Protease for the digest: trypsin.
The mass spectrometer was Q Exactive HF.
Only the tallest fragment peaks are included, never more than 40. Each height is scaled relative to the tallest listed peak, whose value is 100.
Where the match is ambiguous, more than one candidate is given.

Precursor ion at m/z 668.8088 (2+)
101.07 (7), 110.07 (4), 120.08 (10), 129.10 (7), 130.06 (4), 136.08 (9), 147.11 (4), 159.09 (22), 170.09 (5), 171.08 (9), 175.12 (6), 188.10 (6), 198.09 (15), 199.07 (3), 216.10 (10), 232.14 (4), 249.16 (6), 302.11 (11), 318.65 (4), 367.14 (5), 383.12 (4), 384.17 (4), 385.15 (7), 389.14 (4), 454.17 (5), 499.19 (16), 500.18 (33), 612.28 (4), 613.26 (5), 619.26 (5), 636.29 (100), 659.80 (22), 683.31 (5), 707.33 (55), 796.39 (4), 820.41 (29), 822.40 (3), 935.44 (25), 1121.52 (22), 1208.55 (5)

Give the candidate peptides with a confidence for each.
QSWDLAPFC(+57.02)GR
Confidence: confident, 99%

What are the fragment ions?
y1 = 175.12, y2 = 232.14, y5 = 636.29, y5++ = 318.65, y6 = 707.33, y7 = 820.41, y8 = 935.44, y9 = 1121.52, y10 = 1208.55, b2 = 216.10, y5-NH3 = 619.26, b2-H2O = 198.09, b2-NH3 = 199.07, b3-H2O = 384.17, b3-NH3 = 385.15, b4-H2O = 499.19, b4-NH3 = 500.18, b5-H2O = 612.28, b5-NH3 = 613.26, b6-H2O = 683.31, a1 = 101.07, a2 = 188.10, parent-H2O++ = 659.80, int(WD) = 302.11, int(SWD) = 389.14, imm. F = 120.08, imm. W = 159.09

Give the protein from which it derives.
Single domain-containing protein (100113619, A0A7M7G4M6), residues 61 to 71.

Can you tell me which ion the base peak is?
That's y5 at m/z 636.29, in other words the last 5 residues (PFCGR), charge 1+.

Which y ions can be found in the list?
y1, y2, y5, y6, y7, y8, y9 and y10.

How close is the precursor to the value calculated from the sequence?
The computed m/z is 668.8088; the error is therefore 0.0 ppm.